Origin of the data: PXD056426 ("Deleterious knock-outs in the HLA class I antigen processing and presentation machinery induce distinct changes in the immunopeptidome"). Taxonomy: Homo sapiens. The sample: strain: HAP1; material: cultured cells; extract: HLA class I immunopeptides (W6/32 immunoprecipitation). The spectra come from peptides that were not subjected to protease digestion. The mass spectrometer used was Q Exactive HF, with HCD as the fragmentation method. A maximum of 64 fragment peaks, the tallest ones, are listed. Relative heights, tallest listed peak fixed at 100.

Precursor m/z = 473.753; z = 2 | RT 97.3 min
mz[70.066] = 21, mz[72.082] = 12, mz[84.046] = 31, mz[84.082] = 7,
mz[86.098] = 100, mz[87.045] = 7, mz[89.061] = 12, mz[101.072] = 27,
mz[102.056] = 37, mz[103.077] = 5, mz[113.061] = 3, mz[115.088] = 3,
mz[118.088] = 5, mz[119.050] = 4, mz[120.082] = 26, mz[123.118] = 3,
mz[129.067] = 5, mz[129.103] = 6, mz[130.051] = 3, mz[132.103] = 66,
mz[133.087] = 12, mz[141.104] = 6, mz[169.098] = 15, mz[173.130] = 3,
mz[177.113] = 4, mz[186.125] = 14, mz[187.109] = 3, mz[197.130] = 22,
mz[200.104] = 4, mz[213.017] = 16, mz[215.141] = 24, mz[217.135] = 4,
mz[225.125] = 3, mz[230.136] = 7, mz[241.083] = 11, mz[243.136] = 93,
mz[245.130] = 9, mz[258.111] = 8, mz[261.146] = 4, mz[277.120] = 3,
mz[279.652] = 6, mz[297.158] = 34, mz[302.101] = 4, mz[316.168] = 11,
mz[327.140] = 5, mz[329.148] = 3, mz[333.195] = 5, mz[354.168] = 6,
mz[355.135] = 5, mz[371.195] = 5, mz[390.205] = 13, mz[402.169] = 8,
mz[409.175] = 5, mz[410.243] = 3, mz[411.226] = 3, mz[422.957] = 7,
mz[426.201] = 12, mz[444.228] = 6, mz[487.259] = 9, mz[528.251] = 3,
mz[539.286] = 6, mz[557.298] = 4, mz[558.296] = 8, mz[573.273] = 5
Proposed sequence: LEFPAQEL
Confidence in the match: 0.99
Calculated monoisotopic mass: 945.4807 Da
Matched intensity: 72%
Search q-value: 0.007
Source protein: Transcription elongation factor SPT5 (SUPT5H, O00267)
Taxon: Homo sapiens
Order not shown by the fragments: L1-E2
Fragment ions:
70.07	imm. P
84.05	imm. E-18
86.10	imm. L/I
101.07	imm. Q
102.06	imm. E
120.08	imm. F
132.10	y1
141.10	int(PA-28)
169.10	int(PA)
200.10	int(AQ)
215.14	a2
217.14	int(FP-28)
225.13	b2-18
243.14	b2
245.13	int(FP)
258.11	int(QE)
261.15	y2
277.12	int(EF)
297.16	int(PAQ)
316.17	int(FPA)
329.15	int(AQE)
371.20	y3-18
390.21	b3
426.20	int(PAQE)
444.23	int(FPAQ)
487.26	b4
539.29	y5-18
557.30	y5
558.30	b5